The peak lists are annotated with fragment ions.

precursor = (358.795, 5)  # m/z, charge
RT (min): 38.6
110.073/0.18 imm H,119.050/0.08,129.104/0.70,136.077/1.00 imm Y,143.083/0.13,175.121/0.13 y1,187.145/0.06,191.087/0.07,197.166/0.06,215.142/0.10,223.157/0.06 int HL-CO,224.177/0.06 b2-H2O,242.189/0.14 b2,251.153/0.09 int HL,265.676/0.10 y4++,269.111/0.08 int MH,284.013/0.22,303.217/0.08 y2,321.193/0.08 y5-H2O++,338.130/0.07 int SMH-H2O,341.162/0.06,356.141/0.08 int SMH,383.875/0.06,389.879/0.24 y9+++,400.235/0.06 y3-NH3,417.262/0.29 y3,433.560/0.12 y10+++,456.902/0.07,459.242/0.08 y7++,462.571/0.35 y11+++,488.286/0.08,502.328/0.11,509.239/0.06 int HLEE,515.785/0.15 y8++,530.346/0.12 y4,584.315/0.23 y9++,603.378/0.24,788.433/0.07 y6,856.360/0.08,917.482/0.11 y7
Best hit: KLYSMHLEEEINKR [very strong, 99%]
Modified residues: none; Calculated mass: 1788.9193 Da; Backbone bonds with an ion: 11 of 13; Protein match: Peptide chain release factor 1-like, mitochondrial (MTRF1L, Q9UGC7); Location: 294-307; Protein's organism: Homo sapiens; Neutral mass: 1788.939 Da; Order not shown by the fragments: K1-L2

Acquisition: Sample: Homo sapiens. Ions fragmented via HCD.